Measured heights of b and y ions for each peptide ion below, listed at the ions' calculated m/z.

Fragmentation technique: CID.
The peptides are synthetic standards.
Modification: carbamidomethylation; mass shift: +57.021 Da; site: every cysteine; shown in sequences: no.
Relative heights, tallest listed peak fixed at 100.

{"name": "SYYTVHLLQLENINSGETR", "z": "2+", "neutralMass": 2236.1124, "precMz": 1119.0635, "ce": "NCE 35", "peaks": [[1373.702, 100, "y12"], [1260.618, 64, "y11"], [1486.786, 56, "y13"], [1623.845, 55, "y14"], [1019.475, 53, "y9"], [864.425, 51, "b7"], [890.433, 48, "y8"], [1132.559, 48, "y10"], [977.509, 45, "b8"], [812.426, 35, "y14++"], [663.306, 30, "y6"], [1218.652, 27, "b10"], [751.341, 26, "b6"], [1105.568, 23, "b9"], [1347.694, 23, "b11"], [994.016, 19, "y17++"], [1574.821, 19, "b13"], [776.390, 15, "y7"], [912.484, 10, "y16++"], [1075.547, 10, "y18++"], [861.960, 9, "y15++"], [549.263, 8, "y5"], [1461.737, 8, "b12"], [1688.864, 6, "b14"], [1961.960, 6, "b17"], [614.282, 5, "b5"], [462.231, 4, "y4"], [1722.913, 4, "y15"], [515.214, 3, "b4"], [1775.896, 3, "b15"], [414.166, 2, "b3"], [405.209, 1, "y3"], [674.351, 1, "b11++"], [1032.008, 1, "b18++"], [1823.961, 1, "y16"]]}

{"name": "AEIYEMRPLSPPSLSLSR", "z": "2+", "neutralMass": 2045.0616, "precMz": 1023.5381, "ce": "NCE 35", "peaks": [[923.498, 100, "y16++"], [1153.658, 86, "y11"], [720.903, 51, "y13++"], [856.489, 34, "y8"], [893.419, 30, "b7"], [1190.587, 21, "b10"], [943.521, 13, "y9"], [990.471, 10, "b8"], [1103.555, 6, "b9"], [1871.957, 6, "b17"], [866.956, 5, "y15++"], [655.383, 4, "y12++"], [759.436, 4, "y7"], [737.317, 3, "b6"], [785.424, 3, "y14++"], [1056.605, 3, "y10"], [1471.725, 3, "b13"], [1584.809, 3, "b14"], [1671.841, 3, "b15"], [462.267, 2, "y4"], [577.332, 2, "y11++"], [606.277, 2, "b5"], [644.324, 2, "b11++"], [662.383, 2, "y6"], [836.424, 2, "b15++"], [936.482, 2, "b17++"], [988.019, 2, "y17++"], [1784.925, 2, "b16"], [314.171, 1, "b3"], [477.234, 1, "b4"], [575.351, 1, "y5"], [595.797, 1, "b10++"], [1440.799, 1, "y13"]]}

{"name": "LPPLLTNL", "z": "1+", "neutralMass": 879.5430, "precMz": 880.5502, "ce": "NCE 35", "peaks": [[534.365, 100, "b5"], [767.466, 84, "y7"], [749.456, 76, "b7"], [421.281, 71, "b4"], [670.413, 66, "y6"], [635.413, 57, "b6"], [308.197, 25, "b3"], [460.277, 4, "y4"], [573.361, 3, "y5"], [347.193, 2, "y3"]]}

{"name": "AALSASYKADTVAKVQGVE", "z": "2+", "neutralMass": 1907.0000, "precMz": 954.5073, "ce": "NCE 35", "peaks": [[730.409, 100, "y7"], [1249.642, 90, "b13"], [1178.605, 87, "b12"], [802.936, 77, "b16++"], [978.489, 71, "b10"], [1476.806, 67, "b15"], [1116.589, 64, "y11"], [1377.737, 56, "b14"], [863.462, 52, "b9"], [1244.684, 47, "y12"], [880.981, 42, "b18++"], [930.525, 42, "y9"], [659.372, 41, "y6"], [1045.552, 32, "y10"], [783.412, 25, "y15++"], [826.928, 24, "y16++"], [1079.537, 24, "b11"], [738.906, 23, "b15++"], [432.209, 21, "y4"], [1407.748, 21, "y13"], [1494.780, 19, "y14"], [414.235, 18, "b5"], [747.894, 18, "y14++"], [829.478, 18, "y8"], [883.470, 18, "y17++"], [792.425, 16, "b8"], [831.446, 15, "b17++"], [664.330, 14, "b7"], [531.277, 13, "y5"], [304.150, 6, "y3"], [540.272, 6, "b11++"], [689.372, 6, "b14++"], [343.198, 5, "b4"], [501.267, 5, "b6"], [1565.817, 5, "y15"], [465.766, 4, "y9++"], [558.798, 4, "y11++"], [704.378, 4, "y13++"], [918.989, 4, "y18++"], [1652.849, 4, "y16"], [622.846, 3, "y12++"], [1604.864, 3, "b16"], [523.280, 2, "y10++"], [625.325, 2, "b13++"], [589.806, 1, "b12++"]]}

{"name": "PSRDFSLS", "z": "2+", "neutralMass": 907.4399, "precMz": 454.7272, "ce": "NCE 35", "peaks": [[402.206, 100, "b7++"], [690.321, 82, "b6"], [803.405, 55, "b7"], [345.664, 37, "b6++"], [603.289, 29, "b5"], [219.134, 24, "y2"], [341.193, 21, "b3"], [302.148, 16, "b5++"], [811.394, 11, "y7"], [724.362, 5, "y6"], [185.092, 3, "b2"], [306.166, 3, "y3"]]}

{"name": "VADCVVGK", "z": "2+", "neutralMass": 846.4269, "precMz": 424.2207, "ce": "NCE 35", "peaks": [[677.329, 100, "y6"], [748.366, 27, "y7"], [171.113, 24, "b2"], [339.168, 20, "y6++"], [644.307, 15, "b6"], [204.134, 13, "y2"], [402.271, 13, "y4"], [562.302, 11, "y5"], [303.203, 10, "y3"], [545.239, 5, "b5"], [701.329, 5, "b7"], [286.140, 4, "b3"], [374.687, 4, "y7++"], [147.113, 2, "y1"], [446.170, 2, "b4"]]}

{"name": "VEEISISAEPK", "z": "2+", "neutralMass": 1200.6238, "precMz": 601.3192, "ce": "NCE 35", "peaks": [[731.393, 100, "y7"], [973.520, 96, "y9"], [531.277, 63, "y5"], [844.477, 51, "y8"], [958.473, 38, "b9"], [244.166, 36, "y2"], [229.118, 32, "b2"], [358.161, 32, "b3"], [471.245, 31, "b4"], [644.361, 30, "y6"], [373.208, 22, "y3"], [444.245, 20, "y4"], [551.785, 20, "y10++"], [558.277, 19, "b5"], [671.361, 17, "b6"], [487.264, 12, "y9++"], [758.393, 12, "b7"], [829.430, 10, "b8"], [1055.526, 6, "b10"], [1102.563, 5, "y10"], [422.742, 4, "y8++"], [366.200, 2, "y7++"], [322.684, 1, "y6++"]]}

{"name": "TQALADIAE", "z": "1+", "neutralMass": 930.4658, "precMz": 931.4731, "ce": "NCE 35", "peaks": [[713.383, 100, "b7"], [784.420, 74, "b8"], [600.299, 20, "b6"], [702.367, 15, "y7"], [485.272, 7, "b5"], [631.330, 6, "y6"], [414.235, 5, "b4"], [518.246, 3, "y5"], [301.151, 2, "b3"]]}

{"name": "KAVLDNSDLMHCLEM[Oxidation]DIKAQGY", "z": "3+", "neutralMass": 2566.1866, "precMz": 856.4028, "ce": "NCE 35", "peaks": [[1001.458, 100, "b17++"], [944.916, 76, "b16++"], [679.377, 42, "y6"], [813.884, 42, "b14++"], [1220.053, 37, "y21++"], [692.821, 32, "b12++"], [1065.505, 31, "b18++"], [1184.535, 31, "y20++"], [1135.000, 27, "y19++"], [566.293, 25, "y5"], [843.421, 25, "b8"], [1020.945, 25, "y17++"], [1087.545, 25, "b10"], [749.363, 24, "b13++"], [740.832, 20, "y12++"], [1070.482, 20, "y9"], [1078.458, 20, "y18++"], [887.402, 18, "b15++"], [527.319, 14, "b5"], [728.394, 14, "b7"], [794.404, 14, "y7"], [806.352, 14, "y13++"], [1183.566, 13, "y10"], [612.806, 11, "b11++"], [956.505, 11, "b9"], [1101.024, 11, "b19++"], [672.302, 10, "y11++"], [941.440, 10, "y8"], [1165.053, 10, "b20++"], [438.198, 8, "y4"], [1343.597, 8, "y11"], [367.161, 6, "y3"], [412.292, 6, "b4"], [920.407, 6, "y15++"], [1193.564, 6, "b21++"], [1224.604, 6, "b11"], [1384.635, 6, "b12"], [641.362, 4, "b6"], [299.208, 3, "b3"], [544.276, 3, "b10++"], [592.287, 3, "y10++"], [862.894, 3, "y14++"], [963.923, 3, "y16++"], [397.706, 1, "y7++"], [535.745, 1, "y9++"]]}

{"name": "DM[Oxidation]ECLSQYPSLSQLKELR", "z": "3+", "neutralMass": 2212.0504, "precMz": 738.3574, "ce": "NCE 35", "peaks": [[774.923, 100, "y13++"], [976.001, 97, "y16++"], [911.480, 57, "y15++"], [831.465, 44, "y14++"], [585.846, 42, "y10++"], [667.377, 40, "y11++"], [665.227, 15, "b5"], [552.143, 9, "b4"], [731.407, 9, "y12++"], [1043.381, 8, "b8"], [263.070, 6, "b2"], [963.435, 6, "b16++"], [288.203, 5, "y2"], [392.112, 5, "b3"], [880.318, 4, "b7"], [752.259, 3, "b6"], [1170.684, 3, "y10"], [437.261, 2, "y7++"], [537.319, 2, "y9++"], [658.425, 2, "y5"], [1019.977, 2, "b17++"], [545.341, 1, "y4"], [786.483, 1, "y6"], [873.515, 1, "y7"], [986.599, 1, "y8"]]}

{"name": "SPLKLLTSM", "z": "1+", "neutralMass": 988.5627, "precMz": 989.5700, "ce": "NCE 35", "peaks": [[840.519, 100, "b8"], [753.487, 94, "b7"], [652.439, 69, "b6"], [539.355, 31, "b5"], [692.401, 17, "y6"], [805.485, 15, "y7"], [426.271, 11, "b4"], [298.176, 4, "b3"], [564.306, 1, "y5"], [902.538, 1, "y8"]]}

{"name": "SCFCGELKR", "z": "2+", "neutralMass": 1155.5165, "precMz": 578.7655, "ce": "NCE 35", "peaks": [[909.461, 100, "y7"], [762.393, 78, "y6"], [602.362, 60, "y5"], [455.234, 48, "y7++"], [248.070, 27, "b2"], [416.298, 24, "y3"], [535.250, 24, "y8++"], [395.138, 10, "b3"], [175.119, 8, "y1"], [303.214, 8, "y2"], [545.341, 8, "y4"], [381.700, 6, "y6++"], [741.233, 6, "b6"], [555.169, 5, "b4"], [854.317, 5, "b7"], [982.412, 2, "b8"]]}

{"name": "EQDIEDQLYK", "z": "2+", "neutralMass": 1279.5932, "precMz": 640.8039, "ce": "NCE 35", "peaks": [[795.388, 100, "y6"], [666.346, 42, "y5"], [1023.499, 18, "y8"], [310.176, 14, "y2"], [551.319, 10, "y4"], [423.260, 9, "y3"], [908.472, 9, "y7"], [258.108, 2, "b2"], [486.219, 2, "b4"], [512.253, 2, "y8++"], [730.289, 2, "b6"], [971.432, 2, "b8"], [1134.495, 2, "b9"], [615.262, 1, "b5"]]}